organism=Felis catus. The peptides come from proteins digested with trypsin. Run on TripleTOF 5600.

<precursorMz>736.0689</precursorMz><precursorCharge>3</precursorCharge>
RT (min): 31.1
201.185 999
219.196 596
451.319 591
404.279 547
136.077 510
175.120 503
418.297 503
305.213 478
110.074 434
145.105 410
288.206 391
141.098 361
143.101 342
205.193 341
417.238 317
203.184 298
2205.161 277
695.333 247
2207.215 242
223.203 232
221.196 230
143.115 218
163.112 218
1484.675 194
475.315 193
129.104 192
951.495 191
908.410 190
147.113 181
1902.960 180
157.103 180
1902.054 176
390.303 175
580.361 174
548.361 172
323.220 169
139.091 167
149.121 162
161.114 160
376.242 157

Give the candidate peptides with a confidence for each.
#1 (+304.21)-LGFDK(+304.21)ENVYDELR, probability 99%

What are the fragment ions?
136.077 imm Y
175.120 y(1)+
288.206 y(2)+
305.213 tag ion
390.303 a(1)+
417.238 y(3)+
418.297 b(1)+
475.315 b(2)+
695.333 y(5)+
951.495 b(11)-NH3++

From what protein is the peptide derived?
SWI/SNF related, matrix associated, actin dependent regulator of chromatin, subfamily a, member 5 (SMARCA5, A0ABI7VTI5), residues 962 to 974.

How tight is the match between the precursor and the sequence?
The m/z should be 736.0703 in theory, so the error is -1.9 ppm.

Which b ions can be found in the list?
b1 and b2.

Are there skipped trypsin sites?
Uncut after K5; total 1.